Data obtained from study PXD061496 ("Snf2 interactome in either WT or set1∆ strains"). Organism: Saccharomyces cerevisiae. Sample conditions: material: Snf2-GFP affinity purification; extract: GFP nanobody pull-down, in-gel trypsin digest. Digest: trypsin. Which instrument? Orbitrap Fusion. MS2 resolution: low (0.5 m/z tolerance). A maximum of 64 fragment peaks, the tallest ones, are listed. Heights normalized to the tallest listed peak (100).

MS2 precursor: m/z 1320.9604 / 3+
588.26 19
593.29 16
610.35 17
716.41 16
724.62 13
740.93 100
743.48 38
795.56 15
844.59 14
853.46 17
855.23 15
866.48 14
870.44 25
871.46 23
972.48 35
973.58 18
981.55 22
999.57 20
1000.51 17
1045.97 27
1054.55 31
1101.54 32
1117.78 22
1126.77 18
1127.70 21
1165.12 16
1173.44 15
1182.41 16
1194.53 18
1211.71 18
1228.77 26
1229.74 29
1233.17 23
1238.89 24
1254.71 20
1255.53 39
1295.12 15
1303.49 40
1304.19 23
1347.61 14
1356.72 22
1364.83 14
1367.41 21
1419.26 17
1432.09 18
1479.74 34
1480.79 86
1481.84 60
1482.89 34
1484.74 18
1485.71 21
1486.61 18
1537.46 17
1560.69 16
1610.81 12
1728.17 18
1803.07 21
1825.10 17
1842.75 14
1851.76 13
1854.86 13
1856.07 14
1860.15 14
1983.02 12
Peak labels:
y6 743.48
y8 999.57
y9 1127.70
y10 1255.53
y12 1480.79
y12 2+ 740.93
y19 2+ 1182.41
y21 2+ 1303.49
y22 2+ 1367.41
b5 588.26
b6 716.41
b7 844.59
b8 972.48
b10 1228.77
b11 1356.72
b12 1484.74
b15 1854.86
b16 1983.02
y7-H2O 853.46
b10-NH3 1211.71
y8-H2O or y16-NH3 2+ 981.55
b8 13C 973.58
b12 13C 1485.71
Proposed peptide: FQALQQQQQQQQNQQQQNQQPQQQQQQQQN(deam)PK
How sure: possible, 40%
Alternatives: FQALQQQQQQQQNQQQQNQQPQQQQQQQQ(deam)NPK, unlikely, 20%; FQALQQQQQQQQNQQQQNQQPQQQQQQQ(deam)QNPK, unlikely, 15%; FQALQQQQQQQQNQQQQNQQPQQQQQQ(deam)QQNPK, unlikely, 10%
Too few site-determining ions to place the modification firmly.
From protein: SWI/SNF chromatin-remodeling complex subunit SWI1 (SWI1, P09547); Location: 344-375; Organism: Saccharomyces cerevisiae; Measured neutral mass: 3959.859 Da